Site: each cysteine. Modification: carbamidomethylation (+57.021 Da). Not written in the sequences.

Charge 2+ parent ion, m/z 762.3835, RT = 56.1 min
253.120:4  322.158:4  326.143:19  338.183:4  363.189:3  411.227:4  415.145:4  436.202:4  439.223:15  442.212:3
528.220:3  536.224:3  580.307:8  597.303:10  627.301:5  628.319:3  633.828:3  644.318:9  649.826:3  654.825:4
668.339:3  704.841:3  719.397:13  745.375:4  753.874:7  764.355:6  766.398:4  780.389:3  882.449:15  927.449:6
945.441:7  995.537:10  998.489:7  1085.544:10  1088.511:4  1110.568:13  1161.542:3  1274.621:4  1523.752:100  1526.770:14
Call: TSHLSAFAELEYR
Estimated confidence: secure
Mods: none
Monoisotopic mass: 1522.7416 Da
Error: +7.1 ppm
Bond coverage: 8 of 12
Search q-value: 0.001
Source protein: Outer membrane protein beta-barrel domain-containing protein (Fjoh_1311, A5FKD0)
Precursor neutral mass: 1522.752 Da
Termini: one end was not made by the enzyme
Peaks accounted for: 338.18 [y2 +YR] | 580.31 [y4 +LE] | 780.39 [y6 +AE] | 927.45 [y7 +F] | 998.49 [y8 +A] | 1085.54 [y9 +S] | 668.34 [y11^2 +HL] | 326.14 [b3 +TSH] | 439.22 [b4 +L] | 597.30 [b6 +SA] | 753.87 [prec-17^2] | 1523.75 [prec]

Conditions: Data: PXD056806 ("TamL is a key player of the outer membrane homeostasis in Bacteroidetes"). Source species: Flavobacterium johnsoniae. Digested with trypsin. Acquisition instrument: timsTOF Pro.